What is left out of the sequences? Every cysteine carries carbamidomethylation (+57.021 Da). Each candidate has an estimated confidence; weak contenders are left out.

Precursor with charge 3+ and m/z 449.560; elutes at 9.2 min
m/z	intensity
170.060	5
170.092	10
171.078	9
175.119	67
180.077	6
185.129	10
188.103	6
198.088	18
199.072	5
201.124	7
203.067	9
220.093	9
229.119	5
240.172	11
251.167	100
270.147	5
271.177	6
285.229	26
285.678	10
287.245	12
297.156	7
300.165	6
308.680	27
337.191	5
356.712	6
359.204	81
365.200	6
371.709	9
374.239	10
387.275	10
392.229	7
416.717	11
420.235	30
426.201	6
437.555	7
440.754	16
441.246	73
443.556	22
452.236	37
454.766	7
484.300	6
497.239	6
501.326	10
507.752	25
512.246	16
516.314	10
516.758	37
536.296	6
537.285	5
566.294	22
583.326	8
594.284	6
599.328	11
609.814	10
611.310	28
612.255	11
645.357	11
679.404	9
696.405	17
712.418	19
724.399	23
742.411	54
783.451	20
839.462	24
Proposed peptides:
- QSVEADTN[+0.9840]GLRR: 99%
Elemental formula: C53H91N19O22
Explained intensity: 48%
Backbone bonds with an ion: 9 of 11
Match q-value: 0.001
Precursor neutral mass: 1345.658 Da
Stretches of unproven order: G9-R11
Peak annotations:
170.060	5	unknown
170.092	10	unknown
171.078	9	unknown
175.119	67	y1
180.077	6	unknown
185.129	10	unknown
188.103	6	a2
198.088	18	b2-H2O
199.072	5	b2-NH3
201.124	7	internal VE-CO
203.067	9	unknown
220.093	9	unknown
229.119	5	internal VE
240.172	11	unknown
251.167	100	y4^2
270.147	5	unknown
271.177	6	unknown
285.229	26	unknown
285.678	10	unknown
287.245	12	unknown
297.156	7	b3-H2O
300.165	6	y5-NH3^2
308.680	27	y5^2
337.191	5	unknown
356.712	6	unknown
359.204	81	y6^2
365.200	6	unknown
371.709	9	unknown
374.239	10	unknown
387.275	10	unknown
392.229	7	unknown
416.717	11	y7^2
420.235	30	unknown
426.201	6	b4-H2O
437.555	7	unknown
440.754	16	unknown
441.246	73	unknown
443.556	22	precursor-H2O^3
452.236	37	y8^2
454.766	7	unknown
484.300	6	y4-NH3
497.239	6	b5-H2O
501.326	10	y4
507.752	25	y9-H2O^2
512.246	16	unknown
516.314	10	unknown
516.758	37	y9^2
536.296	6	unknown
537.285	5	unknown
566.294	22	y10^2
583.326	8	unknown
594.284	6	unknown
599.328	11	y5-NH3
609.814	10	y11^2
611.310	28	unknown
612.255	11	unknown
645.357	11	unknown
679.404	9	unknown
696.405	17	unknown
712.418	19	unknown
724.399	23	unknown
742.411	54	unknown
783.451	20	unknown
839.462	24	unknown

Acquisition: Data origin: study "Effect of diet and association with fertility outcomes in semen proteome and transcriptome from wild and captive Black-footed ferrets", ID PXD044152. Origin (species): Mustela nigripes. Sample details: material: semen (pooled by diet group); method: C18 nanoLC 60 min, Orbitrap Exploris 480, data-dependent acquisition. The proteins had been digested by trypsin.